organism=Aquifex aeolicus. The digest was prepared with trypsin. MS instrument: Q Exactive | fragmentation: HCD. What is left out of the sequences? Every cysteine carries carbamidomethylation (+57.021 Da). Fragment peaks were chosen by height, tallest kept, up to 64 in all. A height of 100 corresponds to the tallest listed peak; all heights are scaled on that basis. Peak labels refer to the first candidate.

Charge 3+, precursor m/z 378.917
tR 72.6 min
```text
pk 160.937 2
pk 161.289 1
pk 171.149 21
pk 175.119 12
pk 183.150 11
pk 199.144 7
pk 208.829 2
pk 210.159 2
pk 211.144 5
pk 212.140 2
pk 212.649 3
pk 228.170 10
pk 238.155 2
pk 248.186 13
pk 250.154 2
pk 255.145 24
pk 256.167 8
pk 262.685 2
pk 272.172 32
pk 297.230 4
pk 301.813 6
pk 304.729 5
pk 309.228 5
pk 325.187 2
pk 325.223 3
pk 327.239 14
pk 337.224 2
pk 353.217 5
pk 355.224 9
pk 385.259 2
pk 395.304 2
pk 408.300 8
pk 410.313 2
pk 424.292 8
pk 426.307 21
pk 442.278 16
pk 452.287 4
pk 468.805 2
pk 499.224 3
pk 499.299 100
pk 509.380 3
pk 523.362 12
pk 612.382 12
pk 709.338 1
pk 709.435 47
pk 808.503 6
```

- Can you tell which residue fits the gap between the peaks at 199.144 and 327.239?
  Difference 128.095, in line with lysine (K) (residue mass 128.095).

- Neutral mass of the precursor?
  By the relation M = (m/z − 1.00728) × 3, M is 1133.729 Da.

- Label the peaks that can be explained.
  175.119 (y1 +R), 272.172 (y2 +P), 385.259 (y3 +I), 442.278 (y4 +G), 499.299 (y5 +G), 250.154 (y5^2+), 612.382 (y6 +L), 709.435 (y7 +P), 355.224 (y7^2+), 808.503 (y8 +V), 468.805 (y9^2+ +K), 199.144 (b2 +VV), 327.239 (b3 +K), 426.307 (b4 +V), 523.362 (b5 +P), 255.145 (y2-NH3), 309.228 (b3-H2O), 408.300 (b4-H2O), 171.149 (a2), 183.150 (int. PL-CO), 211.144 (int. PL), 228.170 (int. VK), 325.187 (int. PLGG), 325.223 (int. KVP), 424.292 (int. VKVP)

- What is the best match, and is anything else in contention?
  VVKVPLGGIPR - confident, 99%

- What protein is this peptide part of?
  KaiC domain-containing protein (aq_204, O66582), residues 59 to 69.

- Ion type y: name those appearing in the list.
  y1, y2, y3, y4, y5, y6, y7, y8 and y9.

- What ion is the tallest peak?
  m/z 499.299 is assigned as y5, that is, the last 5 residues (GGIPR), charge 1+.